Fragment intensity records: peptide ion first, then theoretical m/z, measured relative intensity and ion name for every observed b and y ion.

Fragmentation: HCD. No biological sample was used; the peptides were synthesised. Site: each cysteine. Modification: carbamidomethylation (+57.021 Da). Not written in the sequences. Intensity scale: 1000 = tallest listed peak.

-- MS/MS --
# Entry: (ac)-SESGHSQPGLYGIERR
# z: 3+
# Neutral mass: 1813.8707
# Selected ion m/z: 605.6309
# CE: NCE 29
|M/Z|height|ion|
|---:|---:|---:|
|130.050|110|b1|
|166.114|290|y2^2|
|175.119|110|y1|
|259.092|40|b2|
|315.688|30|y5^2|
|331.220|70|y2|
|346.124|50|b3|
|397.219|70|y6^2|
|453.761|30|y7^2|
|455.188|20|b9^2|
|482.272|40|y8^2|
|530.799|510|y9^2|
|540.205|130|b5|
|594.828|210|y10^2|
|627.237|70|b6|
|630.368|50|y5|
|638.344|1000|y11^2|
|706.873|380|y12^2|
|735.384|620|y13^2|
|755.295|120|b7|
|778.900|510|y14^2|
|793.432|40|y6|
|843.421|150|y15^2|
|909.370|50|b9|
|1022.454|50|b10|
|1060.590|20|y9|

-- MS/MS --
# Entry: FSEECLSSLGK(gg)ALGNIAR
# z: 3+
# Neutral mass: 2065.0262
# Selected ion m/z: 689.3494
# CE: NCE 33
|M/Z|height|ion|
|---:|---:|---:|
|175.119|140|y1|
|235.108|210|b2|
|246.156|110|y2|
|359.240|70|y3|
|364.150|70|b3|
|473.283|120|y4|
|478.785|80|y8^2|
|493.193|70|b4|
|507.296|100|y9^2|
|530.305|890|y5|
|563.838|80|y10^2|
|607.354|70|y11^2|
|643.389|730|y6|
|650.870|130|y12^2|
|653.224|40|b5|
|707.412|80|y13^2|
|714.426|1000|y7|
|787.428|130|y14^2|
|851.949|50|y15^2|
|916.470|80|y16^2|
|956.564|190|y8|
|959.986|70|y17^2|
|1013.585|700|y9|
|1126.669|150|y10|
|1213.701|190|y11|
|1300.733|290|y12|
|1413.817|70|y13|

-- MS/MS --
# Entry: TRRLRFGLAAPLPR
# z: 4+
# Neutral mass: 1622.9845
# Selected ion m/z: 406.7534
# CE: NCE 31
|M/Z|height|ion|
|---:|---:|---:|
|175.119|351|y1|
|241.658|421|y4^2|
|272.172|754|y2|
|296.516|53|b7^3|
|334.210|88|b8^3|
|357.889|316|b9^3|
|381.568|421|b10^3|
|385.256|263|y3|
|413.919|53|b11^3|
|414.257|53|b3|
|444.270|53|b7^2|
|482.309|1000|y4|
|500.812|211|b8^2|
|527.341|35|b4|
|536.330|667|b9^2|
|549.333|105|y10^2|
|553.346|88|y5|
|571.849|684|b10^2|
|624.383|35|y6|

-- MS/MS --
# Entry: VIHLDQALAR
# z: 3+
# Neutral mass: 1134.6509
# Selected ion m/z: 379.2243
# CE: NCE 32
|M/Z|height|ion|
|---:|---:|---:|
|175.119|1000|y1|
|180.124|70|y3^2|
|246.156|810|y2|
|289.668|70|b5^2|
|350.219|480|b3|
|359.240|910|y3|
|430.277|480|y4|
|462.257|120|y8^2|
|463.303|100|b4|
|578.330|290|b5|
|673.363|100|y6|
|706.388|100|b6|
|786.447|200|y7|

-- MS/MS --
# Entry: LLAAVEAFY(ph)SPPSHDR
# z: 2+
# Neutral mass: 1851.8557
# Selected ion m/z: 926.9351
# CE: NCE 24
|M/Z|height|ion|
|---:|---:|---:|
|175.119|180|y1|
|227.175|80|b2|
|290.146|50|y2|
|298.213|190|b3|
|369.250|260|b4|
|468.318|280|b5|
|597.361|280|b6|
|611.290|70|y5|
|628.758|90|y10^2|
|668.398|310|b7|
|693.280|90|y11^2|
|708.342|1000|y6|
|742.814|210|y12^2|
|778.332|470|y13^2|
|795.374|670|y7|
|813.851|720|y14^2|
|815.466|190|b8|
|870.393|100|y15^2|
|1038.404|540|y8|
|1058.496|230|b9|
|1145.528|290|b10|
|1185.472|710|y9|
|1256.510|710|y10|
|1385.552|620|y11|
|1484.621|220|y12|

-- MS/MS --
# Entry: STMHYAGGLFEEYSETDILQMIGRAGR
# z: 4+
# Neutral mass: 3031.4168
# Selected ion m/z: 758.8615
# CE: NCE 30
|M/Z|height|ion|
|---:|---:|---:|
|175.119|60|y1|
|189.087|20|b2|
|303.178|30|y3|
|444.745|40|y8^2|
|457.186|70|b4|
|459.711|30|b9^2|
|501.287|70|y9^2|
|516.300|10|y5|
|533.245|40|b10^2|
|557.829|230|y10^2|
|597.766|50|b11^2|
|615.343|160|y11^2|
|620.250|90|b5|
|662.287|30|b12^2|
|665.867|390|y12^2|
|691.287|90|b6|
|730.388|380|y13^2|
|748.308|30|b7|
|773.904|1000|y14^2|
|805.330|240|b8|
|855.436|740|y15^2|
|888.483|30|y8|
|918.414|530|b9|
|919.957|430|y16^2|
|984.478|260|y17^2|
|1058.012|70|y18^2|
|1065.482|150|b10|
|1194.525|80|b11|
|1323.567|90|b12|

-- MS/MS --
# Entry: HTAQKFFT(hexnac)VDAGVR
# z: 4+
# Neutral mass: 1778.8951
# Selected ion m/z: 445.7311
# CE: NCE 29
|M/Z|height|ion|
|---:|---:|---:|
|175.119|210|y1|
|239.114|390|b2|
|310.151|40|b3|
|331.209|150|y3|
|357.190|250|b6^2|
|402.246|730|y4|
|430.724|150|b7^2|
|438.210|230|b4|
|514.603|150|y12^3|
|517.273|1000|y5|
|548.286|60|y13^3|
|566.305|220|b5|
|616.341|680|y6|

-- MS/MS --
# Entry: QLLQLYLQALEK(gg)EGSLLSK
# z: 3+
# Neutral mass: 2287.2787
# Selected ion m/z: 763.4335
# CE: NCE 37
|M/Z|height|ion|
|---:|---:|---:|
|147.113|160|y1|
|234.145|440|y2|
|242.150|1000|b2|
|347.229|170|y3|
|355.234|420|b3|
|460.313|90|y4|
|483.293|20|b4|
|547.345|80|y5|
|596.377|60|b5|
|604.366|320|y6|
|733.409|290|y7|
|759.440|60|b6|
|903.504|30|y15^2|
|975.547|200|y8|
|1104.589|170|y9|
|1217.674|120|y10|
|1288.711|140|y11|
|1416.769|30|y12|

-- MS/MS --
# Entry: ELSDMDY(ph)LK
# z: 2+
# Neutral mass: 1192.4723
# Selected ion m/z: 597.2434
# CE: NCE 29
|M/Z|height|ion|
|---:|---:|---:|
|147.113|80|y1|
|243.134|120|b2|
|260.197|80|y2|
|375.151|50|y5^2|
|432.664|10|y6^2|
|476.180|80|y7^2|
|503.227|190|y3|
|532.722|20|y8^2|
|618.253|480|y4|
|749.294|540|y5|
|864.321|390|y6|
|951.353|1000|y7|
|1064.437|40|y8|

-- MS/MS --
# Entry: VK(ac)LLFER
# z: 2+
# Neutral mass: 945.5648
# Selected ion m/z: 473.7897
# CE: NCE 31
|M/Z|height|ion|
|---:|---:|---:|
|175.119|110|y1|
|270.181|360|b2|
|304.162|30|y2|
|383.265|70|b3|
|424.255|70|y6^2|
|451.230|150|y3|
|564.314|380|y4|
|677.398|1000|y5|
|847.504|220|y6|

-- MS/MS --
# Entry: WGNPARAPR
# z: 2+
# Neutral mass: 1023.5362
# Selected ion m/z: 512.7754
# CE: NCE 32
|M/Z|height|ion|
|---:|---:|---:|
|175.119|1000|y1|
|244.108|780|b2|
|272.172|390|y2|
|334.204|966|y6^2|
|343.209|542|y3|
|358.151|644|b3|
|377.193|34|b7^2|
|391.225|508|y7^2|
|419.736|525|y8^2|
|425.720|51|b8^2|
|455.204|68|b4|
|499.310|68|y4|
|570.347|68|y5|
|667.400|288|y6|
|682.342|373|b6|
|753.379|169|b7|
|781.443|119|y7|
|838.464|169|y8|
|850.432|288|b8|

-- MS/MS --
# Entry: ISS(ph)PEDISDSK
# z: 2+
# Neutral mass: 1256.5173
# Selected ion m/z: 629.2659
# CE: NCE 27
|M/Z|height|ion|
|---:|---:|---:|
|147.113|140|y1|
|201.123|300|b2|
|234.145|590|y2|
|349.172|70|y3|
|368.122|230|b3|
|436.204|300|y4|
|445.709|350|y8^2|
|549.288|200|y5|
|572.724|80|y10^2|
|664.315|300|y6|
|793.357|210|y7|
|890.410|1000|y8|
|1057.409|300|y9|
|1144.441|400|y10|

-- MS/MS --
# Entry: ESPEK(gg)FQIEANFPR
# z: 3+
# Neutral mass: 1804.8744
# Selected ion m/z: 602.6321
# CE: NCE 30
|M/Z|height|ion|
|---:|---:|---:|
|175.119|40|y1|
|217.082|130|b2|
|272.172|210|y2|
|416.695|10|b6^2|
|419.240|150|y3|
|423.727|30|y7^2|
|480.725|10|b7^2|
|533.283|340|y4|
|604.320|780|y5|
|682.359|60|y10^2|
|685.315|20|b5|
|733.363|1000|y6|
|746.881|20|y11^2|
|795.407|400|y12^2|
|832.384|30|b6|
|838.923|10|y13^2|
|846.447|520|y7|
|960.442|40|b7|
|974.505|90|y8|
|1121.574|60|y9|

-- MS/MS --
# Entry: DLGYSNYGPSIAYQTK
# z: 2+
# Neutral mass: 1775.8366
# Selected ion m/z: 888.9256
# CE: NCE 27
|M/Z|height|ion|
|---:|---:|---:|
|147.113|30|y1|
|229.118|120|b2|
|248.160|90|y2|
|286.140|290|b3|
|376.219|90|y3|
|449.203|100|b4|
|539.282|150|y4|
|610.320|340|y5|
|650.278|40|b6|
|723.404|80|y6|
|813.341|130|b7|
|907.488|370|y8|
|964.510|1000|y9|
|1127.573|300|y10|
|1241.616|200|y11|
|1328.648|450|y12|
|1548.733|60|y14|